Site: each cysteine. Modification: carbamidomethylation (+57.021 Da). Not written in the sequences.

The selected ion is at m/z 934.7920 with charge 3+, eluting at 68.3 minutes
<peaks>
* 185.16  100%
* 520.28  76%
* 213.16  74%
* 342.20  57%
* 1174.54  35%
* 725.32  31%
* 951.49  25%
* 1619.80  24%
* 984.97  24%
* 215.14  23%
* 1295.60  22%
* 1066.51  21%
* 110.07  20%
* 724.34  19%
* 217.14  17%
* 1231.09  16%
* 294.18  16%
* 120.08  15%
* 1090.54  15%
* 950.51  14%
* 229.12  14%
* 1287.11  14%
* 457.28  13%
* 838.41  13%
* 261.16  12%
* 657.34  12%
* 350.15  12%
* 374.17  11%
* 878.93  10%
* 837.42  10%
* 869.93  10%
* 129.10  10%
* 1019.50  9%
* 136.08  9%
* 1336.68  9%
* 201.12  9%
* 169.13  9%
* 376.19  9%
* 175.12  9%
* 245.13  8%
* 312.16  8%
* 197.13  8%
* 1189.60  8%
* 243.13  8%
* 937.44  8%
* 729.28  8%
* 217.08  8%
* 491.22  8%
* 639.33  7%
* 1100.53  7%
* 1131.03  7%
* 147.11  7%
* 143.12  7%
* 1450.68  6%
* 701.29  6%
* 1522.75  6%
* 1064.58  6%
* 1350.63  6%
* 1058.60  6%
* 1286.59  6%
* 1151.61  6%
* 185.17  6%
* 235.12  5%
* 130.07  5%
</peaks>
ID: LVEISEYPDHPWFVASQFHPEFK, almost certain
Mods: none; Monoisotopic mass: 2801.3490 Da; Bonds covered: 17 of 22; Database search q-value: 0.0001; Protein match: CTP synthase (pyrG, A0A857DP54); Location: 491-513; Taxon: Dehalobacter restrictus; Measured neutral mass: 2801.354 Da; Stretches of unproven order: L1-V2, P8-D9, S16-F18, P20-E21
Assigned peaks:
- immonium H, 110.07
- immonium F, 120.08
- y1-H2O, 129.10
- immonium Y, 136.08
- y1, 147.11
- a2, 185.16
- internal-IS, 201.12
- b2, 213.16
- internal-EI-CO, 215.14
- internal-SE, 217.08
- internal-VE, 229.12
- internal-HP, 235.12
- internal-EI, 243.13
- y2, 294.18
- b3, 342.20
- internal-PDH, 350.15
- internal-PEF, 374.17
- y4, 520.28
- y5-H2O, 639.33
- y5, 657.34
- y14-H2O++, 869.93
- y14++, 878.93
- y16++, 984.97
- y8, 1019.50
- y17++, 1066.51
- y9, 1090.54
- y18++, 1131.03
- y19++, 1174.54
- y10, 1189.60
- y20++, 1231.09
- y21-H2O++, 1286.59
- y21++, 1295.60
- y11, 1336.68
- y12, 1522.75
- y13, 1619.80

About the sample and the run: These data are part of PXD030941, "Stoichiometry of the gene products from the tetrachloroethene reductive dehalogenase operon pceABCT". Species of origin: Dehalobacter restrictus. Proteins were cut into peptides with trypsin. These are HCD spectra acquired on Orbitrap Exploris 480.